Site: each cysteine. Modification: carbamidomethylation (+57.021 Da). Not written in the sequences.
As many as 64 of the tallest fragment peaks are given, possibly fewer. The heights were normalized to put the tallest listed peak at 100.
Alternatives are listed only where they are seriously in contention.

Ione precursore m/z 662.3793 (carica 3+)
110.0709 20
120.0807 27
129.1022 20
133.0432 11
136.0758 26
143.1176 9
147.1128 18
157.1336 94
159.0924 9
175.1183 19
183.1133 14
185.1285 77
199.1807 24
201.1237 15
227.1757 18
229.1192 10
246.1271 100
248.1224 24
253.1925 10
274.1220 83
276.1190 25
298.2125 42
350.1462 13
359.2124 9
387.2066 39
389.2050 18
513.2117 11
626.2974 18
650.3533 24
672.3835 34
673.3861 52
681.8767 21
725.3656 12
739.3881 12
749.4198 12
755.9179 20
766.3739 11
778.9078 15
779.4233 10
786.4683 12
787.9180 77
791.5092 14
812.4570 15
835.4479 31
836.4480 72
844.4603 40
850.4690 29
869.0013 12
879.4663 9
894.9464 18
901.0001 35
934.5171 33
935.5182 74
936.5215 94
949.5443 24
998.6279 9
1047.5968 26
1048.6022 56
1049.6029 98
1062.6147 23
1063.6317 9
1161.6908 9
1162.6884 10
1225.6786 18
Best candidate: ALLLPDHYLVTVM[Oxidation]LSGVK [0.99]
Formula: C92H153N21O25S | Monoisotopic mass: 1984.1067 Da
Peak identities: 147.1128: y1, 650.3533: y6, 749.4198: y7, 850.4690: y8, 949.5443: y9, 1062.6147: y10, 1225.6786: y11, 681.8767: y12^2, 739.3881: y13^2, 787.9180: y14^2, 844.4603: y15^2, 901.0001: y16^2, 185.1285: b2, 298.2125: b3, 129.1022: y1-H2O, 786.4683: y8-CH4SO, 998.6279: y10-CH4SO, 1161.6908: y11-CH4SO, 755.9179: y14-CH4SO^2, 778.9078: y14-H2O^2, 812.4570: y15-CH4SO^2, 835.4479: y15-H2O^2, 869.0013: y16-CH4SO^2, 157.1336: a2, 350.1462: int PDH, 513.2117: int PDHY, 626.2974: int PDHYL, 725.3656: int PDHYLV, 110.0709: imm. H, 136.0758: imm. Y, 1162.6884: y11-CH4SO iso1
Another precursor seems to contribute: CLIVYPWTLR (2+), giving 175.1183: y1, 274.1220: b2, 387.2066: b3, 672.3835: y5, 934.5171: y7, 1047.5968: y8

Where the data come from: Biological source: Scophthalmus maximus. Proteins were proteolysed with trypsin. Acquisition details: instrument Q Exactive HF, fragmentation HCD.